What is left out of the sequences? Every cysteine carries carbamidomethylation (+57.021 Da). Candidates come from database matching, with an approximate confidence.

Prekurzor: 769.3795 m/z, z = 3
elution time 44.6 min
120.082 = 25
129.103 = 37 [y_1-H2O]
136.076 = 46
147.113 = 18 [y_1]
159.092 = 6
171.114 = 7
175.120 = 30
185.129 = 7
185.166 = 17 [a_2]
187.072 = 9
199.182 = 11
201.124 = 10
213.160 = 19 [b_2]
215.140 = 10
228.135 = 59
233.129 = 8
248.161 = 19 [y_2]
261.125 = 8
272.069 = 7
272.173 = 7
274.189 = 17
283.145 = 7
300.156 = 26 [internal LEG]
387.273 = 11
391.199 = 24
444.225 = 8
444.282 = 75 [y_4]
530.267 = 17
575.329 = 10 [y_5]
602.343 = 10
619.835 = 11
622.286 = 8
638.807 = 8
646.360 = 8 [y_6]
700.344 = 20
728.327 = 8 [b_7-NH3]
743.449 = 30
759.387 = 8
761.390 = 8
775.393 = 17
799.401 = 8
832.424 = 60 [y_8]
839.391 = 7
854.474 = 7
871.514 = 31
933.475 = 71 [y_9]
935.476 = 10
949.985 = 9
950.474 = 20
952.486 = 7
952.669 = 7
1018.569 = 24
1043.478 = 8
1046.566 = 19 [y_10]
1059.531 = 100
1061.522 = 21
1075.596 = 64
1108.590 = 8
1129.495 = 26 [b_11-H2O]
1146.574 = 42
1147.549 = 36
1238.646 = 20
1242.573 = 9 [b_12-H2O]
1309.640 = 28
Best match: VLEGNTMADESLITGEAMPVTK
Probability: 90%
Next best: none close
Chemical formula: C97H164N24O36S2
Error: -0.6 ppm
Matched intensity: 32%
Source protein: Copper-transporting ATPase 2 (ATP7B, P35670)
Residues: 845-866
Precursor neutral mass: 2305.117 Da
Order not fixed by the main ion series: V1-L2, E3-L12, G15-E16, P19-V20

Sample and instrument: Source organism: Homo sapiens. Proteolysis was carried out with trypsin. Fragmentation type: HCD.